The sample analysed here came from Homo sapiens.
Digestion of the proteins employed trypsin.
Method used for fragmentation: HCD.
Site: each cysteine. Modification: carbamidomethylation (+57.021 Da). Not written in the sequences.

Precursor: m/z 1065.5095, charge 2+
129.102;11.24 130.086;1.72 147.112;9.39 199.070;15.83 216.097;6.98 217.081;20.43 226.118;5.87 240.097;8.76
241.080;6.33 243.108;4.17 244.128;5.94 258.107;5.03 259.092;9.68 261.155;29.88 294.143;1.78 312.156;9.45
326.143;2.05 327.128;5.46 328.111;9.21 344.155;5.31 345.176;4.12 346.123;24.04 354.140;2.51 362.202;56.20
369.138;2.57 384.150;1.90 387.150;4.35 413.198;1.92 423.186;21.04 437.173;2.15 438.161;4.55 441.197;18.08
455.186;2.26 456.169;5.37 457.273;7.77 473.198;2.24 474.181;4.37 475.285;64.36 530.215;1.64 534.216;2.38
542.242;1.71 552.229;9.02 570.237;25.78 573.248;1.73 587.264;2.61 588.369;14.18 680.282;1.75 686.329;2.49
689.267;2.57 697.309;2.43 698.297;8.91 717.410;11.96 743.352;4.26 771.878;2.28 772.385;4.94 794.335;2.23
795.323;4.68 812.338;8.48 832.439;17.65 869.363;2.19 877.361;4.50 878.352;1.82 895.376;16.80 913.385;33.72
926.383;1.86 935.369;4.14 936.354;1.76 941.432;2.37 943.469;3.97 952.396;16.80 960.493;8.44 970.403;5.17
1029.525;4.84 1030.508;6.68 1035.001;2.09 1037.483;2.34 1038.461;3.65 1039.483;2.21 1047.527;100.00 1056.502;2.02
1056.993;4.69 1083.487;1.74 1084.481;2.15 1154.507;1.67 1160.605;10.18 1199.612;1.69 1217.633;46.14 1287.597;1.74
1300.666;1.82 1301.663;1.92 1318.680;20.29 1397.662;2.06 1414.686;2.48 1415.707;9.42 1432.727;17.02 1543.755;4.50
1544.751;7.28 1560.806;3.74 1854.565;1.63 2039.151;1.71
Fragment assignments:
y1 +K: 147.112
y2 +N: 261.155
y3 +T: 362.202
y4 +L: 475.285
y5 +I: 588.369
y6 +E: 717.410
y7 +D: 832.439
y8 +Q: 960.493
y9 +S: 1047.527
y10 +I: 1160.605
y11 +G: 1217.633
y12 +T: 1318.680
y13 +N: 1432.727
b3 +(pyro)-QLS: 312.156
b4 +E: 441.197
b5 +E: 570.237
b6 +Q: 698.297
b7 +N: 812.338
b8 +T: 913.385
b9 +G: 970.403
b10 +I: 1083.487
y1-H2O: 129.102
y1-NH3: 130.086
y2-NH3: 244.128
y3-NH3: 345.176
y4-H2O: 457.273
y8-NH3: 943.469
y9-H2O: 1029.525
y9-NH3: 1030.508
y11-H2O: 1199.612
y12-H2O: 1300.666
y12-NH3: 1301.663
y13-NH3: 1415.707
y14-NH3: 1543.755
y14-NH3 2+: 772.385
b3-H2O: 294.143
b4-H2O: 423.186
b5-H2O: 552.229
b6-H2O: 680.282
b7-H2O: 794.335
b8-H2O: 895.376
b9-H2O: 952.396
a5: 542.242
p-H2O 2+: 1056.502
p-NH3 2+: 1056.993
int. SE-H2O: 199.070
int. NT: 216.097
int. SE: 217.081
int. EQ-H2O: 240.097
int. EE-H2O: 241.080
int. QN: 243.108
int. EQ: 258.107
int. EE: 259.092
int. QNT-H2O: 326.143
int. SEE-H2O: 328.111
int. QNT: 344.155
int. SEE: 346.123
int. EEQ-H2O: 369.138
int. EEQ: 387.150
int. EQNT: 473.198
int. SEEQ: 474.181
b10 isotope: 1084.481
y14-NH3 isotope: 1544.751
Peptide call: (pyro)-QLSEEQNTGISQDEILTNK
Reliability: confident, 99%
Other candidates: -
Theoretical neutral mass: 2129.0124 Da
Mass error: -3.7 ppm
Observed mass: 2129.004 Da